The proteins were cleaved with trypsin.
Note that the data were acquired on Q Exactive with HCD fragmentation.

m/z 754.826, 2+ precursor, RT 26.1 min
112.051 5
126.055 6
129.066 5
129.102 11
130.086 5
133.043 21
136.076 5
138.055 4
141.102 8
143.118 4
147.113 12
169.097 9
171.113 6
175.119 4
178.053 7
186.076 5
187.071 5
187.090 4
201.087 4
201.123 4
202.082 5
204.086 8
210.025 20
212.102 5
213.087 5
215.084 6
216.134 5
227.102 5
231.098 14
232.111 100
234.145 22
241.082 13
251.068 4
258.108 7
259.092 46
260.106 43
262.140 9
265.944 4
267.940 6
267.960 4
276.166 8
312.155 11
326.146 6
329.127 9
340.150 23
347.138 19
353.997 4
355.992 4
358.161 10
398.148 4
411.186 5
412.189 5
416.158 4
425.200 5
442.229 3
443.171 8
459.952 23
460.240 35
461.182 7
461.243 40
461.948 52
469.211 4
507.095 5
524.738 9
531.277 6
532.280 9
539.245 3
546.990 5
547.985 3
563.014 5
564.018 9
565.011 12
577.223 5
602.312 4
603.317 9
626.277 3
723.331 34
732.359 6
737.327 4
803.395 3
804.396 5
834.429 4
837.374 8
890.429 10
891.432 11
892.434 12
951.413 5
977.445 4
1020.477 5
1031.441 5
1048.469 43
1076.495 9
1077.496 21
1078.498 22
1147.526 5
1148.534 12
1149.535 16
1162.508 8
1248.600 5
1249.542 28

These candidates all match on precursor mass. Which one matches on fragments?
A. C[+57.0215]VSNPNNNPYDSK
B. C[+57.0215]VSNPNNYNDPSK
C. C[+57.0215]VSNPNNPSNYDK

Final answer: C, C[+57.0215]VSNPNNPSNYDK. Matched b and y ions per candidate: 12 for A, 12 for B and 15 for C.

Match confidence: 99%
Peaks accounted for:
- y1-H2O, 129.102
- y1-NH3, 130.086
- a1, 133.043
- immonium Y, 136.076
- y1, 147.113
- a2, 232.111
- b2, 260.106
- y2, 262.140
- NPN internal, 326.146
- b3-H2O, 329.127
- b3, 347.138
- y3, 425.200
- b4-H2O, 443.171
- b4, 461.182
- y9²⁺, 524.738
- y4, 539.245
- PSNYD internal, 577.223
- y5, 626.277
- y6, 723.331
- y7, 837.374
- y8, 951.413
- y9-NH3, 1031.441
- y9, 1048.469
- y10, 1162.508
- y11, 1249.542